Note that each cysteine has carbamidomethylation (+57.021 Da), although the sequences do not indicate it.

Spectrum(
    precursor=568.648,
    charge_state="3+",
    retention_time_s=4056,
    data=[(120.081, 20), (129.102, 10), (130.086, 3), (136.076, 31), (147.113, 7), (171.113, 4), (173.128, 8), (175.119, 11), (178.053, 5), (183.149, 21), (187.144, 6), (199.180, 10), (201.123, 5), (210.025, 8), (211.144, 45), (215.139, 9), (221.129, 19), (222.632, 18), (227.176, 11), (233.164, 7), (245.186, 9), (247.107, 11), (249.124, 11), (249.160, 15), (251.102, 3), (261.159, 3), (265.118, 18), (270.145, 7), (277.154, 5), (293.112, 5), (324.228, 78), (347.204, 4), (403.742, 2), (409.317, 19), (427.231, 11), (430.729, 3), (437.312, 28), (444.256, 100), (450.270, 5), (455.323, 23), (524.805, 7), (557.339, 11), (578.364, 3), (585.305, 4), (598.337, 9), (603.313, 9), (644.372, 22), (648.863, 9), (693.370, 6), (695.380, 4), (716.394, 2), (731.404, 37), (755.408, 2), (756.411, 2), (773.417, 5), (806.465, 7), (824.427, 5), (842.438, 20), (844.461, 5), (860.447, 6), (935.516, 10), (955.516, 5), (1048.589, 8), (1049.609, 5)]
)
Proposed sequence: TPIGSFLGSLSSLPATR (prob. 0.99)
PTMs: none; Elemental formula: C76H126N20O24; Calculated mass: 1702.9254 Da; Intensity explained: 36%; Backbone bonds with an ion: 10 of 16; Precursor neutral mass: 1702.922 Da; Stretches of unproven order: T1-F6, A15-T16
Assigned peaks: 120.081 is imm F, 171.113 is a2, 175.119 is y1, 222.632 is y4++, 270.145 is int. PAT, 347.204 is y3, 427.231 is y4-NH3, 444.256 is y4, 557.339 is y5, 585.305 is b6-H2O, 603.313 is b6, 644.372 is y6, 716.394 is b7, 731.404 is y7, 755.408 is b8-H2O, 773.417 is b8, 842.438 is b9-H2O, 860.447 is b9, 955.516 is b10-H2O

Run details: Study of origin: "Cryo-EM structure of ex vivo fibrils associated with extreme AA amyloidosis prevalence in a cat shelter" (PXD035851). Biological source: Felis catus. Sample conditions: strain: domestic short hair; material: kidney; health: AA amyloidosis with renal failure; setting: animal shelter. The digestion used trypsin. Acquired on Q Exactive with HCD.